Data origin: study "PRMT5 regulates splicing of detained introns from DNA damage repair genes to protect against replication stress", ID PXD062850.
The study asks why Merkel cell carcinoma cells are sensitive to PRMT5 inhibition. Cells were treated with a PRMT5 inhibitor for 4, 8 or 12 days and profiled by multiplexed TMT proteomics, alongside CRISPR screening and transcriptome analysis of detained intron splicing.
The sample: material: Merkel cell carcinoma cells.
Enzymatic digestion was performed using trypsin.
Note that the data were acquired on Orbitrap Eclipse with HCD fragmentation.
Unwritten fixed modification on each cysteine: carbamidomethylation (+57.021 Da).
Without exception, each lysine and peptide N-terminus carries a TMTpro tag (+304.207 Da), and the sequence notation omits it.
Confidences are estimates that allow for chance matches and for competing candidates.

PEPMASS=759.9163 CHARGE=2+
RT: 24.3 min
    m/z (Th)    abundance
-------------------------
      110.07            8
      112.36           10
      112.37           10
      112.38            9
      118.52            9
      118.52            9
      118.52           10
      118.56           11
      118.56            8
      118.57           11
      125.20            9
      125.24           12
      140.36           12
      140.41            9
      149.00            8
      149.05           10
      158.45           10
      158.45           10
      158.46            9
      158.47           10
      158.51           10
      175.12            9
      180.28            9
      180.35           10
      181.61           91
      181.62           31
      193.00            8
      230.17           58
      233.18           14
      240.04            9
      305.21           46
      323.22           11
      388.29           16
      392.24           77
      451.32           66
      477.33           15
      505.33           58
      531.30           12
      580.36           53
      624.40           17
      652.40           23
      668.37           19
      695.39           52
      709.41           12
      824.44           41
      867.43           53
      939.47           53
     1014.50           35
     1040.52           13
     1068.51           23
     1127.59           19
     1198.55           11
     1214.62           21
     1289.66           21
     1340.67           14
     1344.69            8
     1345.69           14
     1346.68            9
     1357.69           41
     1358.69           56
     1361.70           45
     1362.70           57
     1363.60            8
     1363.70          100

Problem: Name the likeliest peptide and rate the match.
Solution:
  SLFGDDEK - 99%

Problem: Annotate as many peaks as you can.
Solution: [(305.21, "tag ion"), (392.24, "b1"), (451.32, "y1"), (477.33, "a2"), (505.33, "b2"), (580.36, "y2"), (624.40, "a3"), (652.40, "b3"), (695.39, "y3"), (709.41, "b4"), (824.44, "b5"), (867.43, "y5"), (939.47, "b6"), (1014.50, "y6"), (1040.52, "a7"), (1068.51, "b7"), (1127.59, "y7")]

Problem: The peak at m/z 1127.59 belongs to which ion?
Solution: m/z 1127.59 corresponds to y7, i.e. the last 7 residues (LFGDDEK), charge 1+.

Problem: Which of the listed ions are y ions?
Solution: y1, y2, y3, y5, y6 and y7.

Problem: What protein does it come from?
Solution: Cleavage and polyadenylation specificity factor subunit 2 (CPSF2, Q9P2I0), residues 681 to 688.